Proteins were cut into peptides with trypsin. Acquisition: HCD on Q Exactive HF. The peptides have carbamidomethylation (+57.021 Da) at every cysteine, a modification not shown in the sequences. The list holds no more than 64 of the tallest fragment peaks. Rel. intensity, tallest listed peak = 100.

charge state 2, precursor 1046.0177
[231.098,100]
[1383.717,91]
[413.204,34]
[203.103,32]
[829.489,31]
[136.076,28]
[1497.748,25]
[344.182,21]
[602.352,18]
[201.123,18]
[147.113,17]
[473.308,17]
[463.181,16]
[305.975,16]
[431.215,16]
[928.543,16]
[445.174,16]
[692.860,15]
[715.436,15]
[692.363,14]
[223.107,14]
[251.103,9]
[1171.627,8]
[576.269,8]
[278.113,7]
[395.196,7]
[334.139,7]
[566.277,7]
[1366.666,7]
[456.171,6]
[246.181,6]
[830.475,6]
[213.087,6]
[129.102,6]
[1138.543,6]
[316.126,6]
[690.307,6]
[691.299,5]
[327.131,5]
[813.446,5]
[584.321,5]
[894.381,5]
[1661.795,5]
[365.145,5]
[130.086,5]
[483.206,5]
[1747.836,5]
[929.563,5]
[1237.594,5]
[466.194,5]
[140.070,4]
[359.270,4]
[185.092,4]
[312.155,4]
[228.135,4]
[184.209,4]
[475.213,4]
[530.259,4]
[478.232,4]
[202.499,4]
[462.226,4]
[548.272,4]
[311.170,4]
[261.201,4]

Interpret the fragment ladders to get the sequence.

The precursor ion at m/z 1046.0177 carries charge 2+, so its neutral mass is 2090.021 Da.

y-ion ladder, read starting at the C-terminus, from H2O plus a proton (19.018):
y1 147.113: +128.095 = K
y2 246.181: +99.068 = V
y3 359.270: +113.089 = L/I
y4 473.308: +114.038 = N
y5 602.352: +129.044 = E
y6 715.436: +113.084 = L/I
y7 829.489: +114.053 = N
y8 928.543: +99.054 = V
y10 1171.627: +243.084 = perhaps D + Q, or E + N, or G + W (order unknown)
y12 1383.717: +212.090 = perhaps D + P (order unknown)
y13 1497.748: +114.031 = N
y15 1747.836: +250.088 = perhaps S + Y (order unknown)
Whole peptide (MH+) minus the last y ion: 343.19 = an open gap

Reading from the N-terminal end, the b series starts at a proton (1.007):
b2 231.098: +230.091 = perhaps E + T, or M + V (order unknown)
b3 344.182: +113.084 = L/I
b4 431.215: +87.033 = S

Given the precursor mass, the b ion at 431.215 and the y ion at 1497.748 break bonds that are 163.07 apart: Y

So far the sequence reads {230.091}LSYN{212.090}{243.084}VNLENLVK, with masses in place of the unread parts. Mass does not tell L from I, so L stands for either.

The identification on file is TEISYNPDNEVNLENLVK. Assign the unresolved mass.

230.091: TE, 230.090 by calculation
212.090: PD, 212.080 by calculation
243.084: NE, 243.086 by calculation
The whole peptide comes to 2090.017 Da, against 2090.021 measured.

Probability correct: 99%
Assigned peaks:
ion	m/z
y1	147.113
y2	246.181
y3	359.270
y4	473.308
y5	602.352
y6	715.436
y7	829.489
y8	928.543
y10	1171.627
y12	1383.717
y12^2+	692.363
y13	1497.748
y15	1747.836
b2	231.098
b3	344.182
b4	431.215
y1-H2O	129.102
y1-NH3	130.086
y12-NH3	1366.666
b2-H2O	213.087
b4-H2O	413.204
b5-H2O	576.269
b6-H2O	690.307
b6-NH3	691.299
a2	203.103
internal IS	201.123
internal SY-CO	223.107
internal NL	228.135
internal SY	251.103
internal YN	278.113
internal NPD	327.131
internal SYN	365.145
internal PDNE	456.171
internal ISYN	478.232
Y immonium	136.076
y12^2+ isotope	692.860